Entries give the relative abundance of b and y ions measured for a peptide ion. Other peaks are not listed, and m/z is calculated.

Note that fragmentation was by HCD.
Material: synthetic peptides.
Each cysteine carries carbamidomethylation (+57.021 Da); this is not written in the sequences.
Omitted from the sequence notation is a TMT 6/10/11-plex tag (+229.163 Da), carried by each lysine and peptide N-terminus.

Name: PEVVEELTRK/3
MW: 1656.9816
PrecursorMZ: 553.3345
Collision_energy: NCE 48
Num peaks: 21
266.692 20 y(2)++
317.216 50 y(3)++
373.758 200 y(4)++
376.276 959 y(1)
438.279 160 y(5)++
456.266 999 b(2)
502.801 30 y(6)++
552.335 40 y(7)++
555.334 809 b(3)
601.869 70 y(8)++
633.424 40 y(3)
654.402 370 b(4)
666.390 20 y(9)++
783.445 320 b(5)
875.551 60 y(5)
912.488 150 b(6)
1004.594 90 y(6)
1025.572 30 b(7)
1103.662 90 y(7)
1202.731 40 y(8)
1331.773 50 y(9)

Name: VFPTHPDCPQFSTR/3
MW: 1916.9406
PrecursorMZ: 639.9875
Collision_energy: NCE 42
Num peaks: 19
175.119 260 y(1)
276.167 40 y(2)
329.239 809 b(1)
363.199 80 y(3)
368.193 30 y(6)++
406.237 30 b(5)++
476.307 999 b(2)
510.267 130 y(4)
512.277 50 b(7)++
573.360 120 b(3)
592.292 30 b(8)++
638.326 70 y(5)
674.407 390 b(4)
704.848 10 b(10)++
735.378 360 y(6)
811.466 30 b(5)
895.409 340 y(7)
1010.436 110 y(8)
1107.489 190 y(9)

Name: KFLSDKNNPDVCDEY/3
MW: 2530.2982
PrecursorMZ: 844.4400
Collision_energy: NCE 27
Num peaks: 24
182.081 158 y(1)
294.218 53 b(1)++
311.124 53 y(2)
367.752 53 b(2)++
424.294 123 b(3)++
426.151 35 y(3)
467.810 53 b(4)++
525.323 491 b(5)++
586.181 193 y(4)
587.428 53 b(1)
685.250 53 y(5)
703.952 123 b(6)++
734.497 18 b(2)
760.974 193 b(7)++
817.995 999 b(8)++
847.581 18 b(3)
897.329 228 y(7)
924.035 614 b(10)++
973.569 438 b(11)++
1049.640 53 b(5)
1053.585 105 b(12)++
1111.098 175 b(13)++
1175.619 105 b(14)++
1482.673 35 y(10)

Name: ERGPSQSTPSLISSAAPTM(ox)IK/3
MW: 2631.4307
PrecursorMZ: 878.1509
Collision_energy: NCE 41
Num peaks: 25
318.701 20 y(3)++
359.213 110 b(1)
369.225 40 y(4)++
376.276 869 y(1)
378.714 20 b(5)++
417.751 90 y(5)++
442.743 80 b(6)++
486.259 140 b(7)++
489.360 450 y(2)
536.783 340 b(8)++
585.309 90 b(9)++
628.825 999 b(10)++
636.395 110 y(3)
685.367 519 b(11)++
737.443 60 y(4)
741.909 170 b(12)++
756.420 40 b(5)
785.425 100 b(13)++
828.941 40 b(14)++
834.496 150 y(5)
884.479 30 b(6)
971.511 50 b(7)
1072.558 110 b(8)
1256.643 70 b(10)
1369.727 60 b(11)

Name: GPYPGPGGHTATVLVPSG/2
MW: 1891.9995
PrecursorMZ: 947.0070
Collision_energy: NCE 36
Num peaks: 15
260.124 483 y(3)
287.192 64 b(1)
359.193 32 y(4)
525.272 741 b(9)++
547.308 451 b(3)
575.796 999 b(10)++
611.314 709 b(11)++
661.838 999 b(12)++
701.382 193 b(5)
711.372 258 b(13)++
767.914 161 b(14)++
855.456 97 b(7)
912.478 258 b(8)
1049.537 97 b(9)
1421.737 32 b(13)